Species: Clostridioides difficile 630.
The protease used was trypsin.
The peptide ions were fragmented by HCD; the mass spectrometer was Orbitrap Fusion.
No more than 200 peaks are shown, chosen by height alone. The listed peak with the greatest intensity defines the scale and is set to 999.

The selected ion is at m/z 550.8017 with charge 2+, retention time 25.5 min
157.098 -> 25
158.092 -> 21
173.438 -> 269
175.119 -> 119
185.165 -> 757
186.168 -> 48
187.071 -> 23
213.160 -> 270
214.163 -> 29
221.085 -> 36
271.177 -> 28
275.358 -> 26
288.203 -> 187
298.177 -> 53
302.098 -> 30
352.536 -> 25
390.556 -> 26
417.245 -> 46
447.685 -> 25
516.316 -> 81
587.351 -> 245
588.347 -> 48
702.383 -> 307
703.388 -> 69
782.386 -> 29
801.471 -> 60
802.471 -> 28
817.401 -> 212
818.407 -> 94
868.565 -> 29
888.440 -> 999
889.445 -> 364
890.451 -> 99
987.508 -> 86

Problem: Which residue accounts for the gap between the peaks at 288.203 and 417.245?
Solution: A residue mass of 129.043, that of glutamate (E), matches the observed gap of 129.042.

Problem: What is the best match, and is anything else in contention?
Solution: LVADDAVEIR (confidence 0.99)

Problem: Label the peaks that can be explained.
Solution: 158.092 -> y1-NH3; 175.119 -> y1; 185.165 -> a2; 186.168 -> a2 13C; 187.071 -> int(AD); 213.160 -> b2; 214.163 -> b2 13C; 271.177 -> y2-NH3; 288.203 -> y2; 302.098 -> int(ADD); 417.245 -> y3; 516.316 -> y4; 587.351 -> y5; 702.383 -> y6; 703.388 -> y6 13C; 817.401 -> y7; 818.407 -> y7 13C; 888.440 -> y8; 889.445 -> y8 13C; 890.451 -> y8 13C2; 987.508 -> y9

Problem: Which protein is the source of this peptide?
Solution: HPr kinase/phosphorylase (scoC, Q180Q7), residues 176 to 185.

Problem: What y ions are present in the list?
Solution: y1, y2, y3, y4, y5, y6, y7, y8 and y9.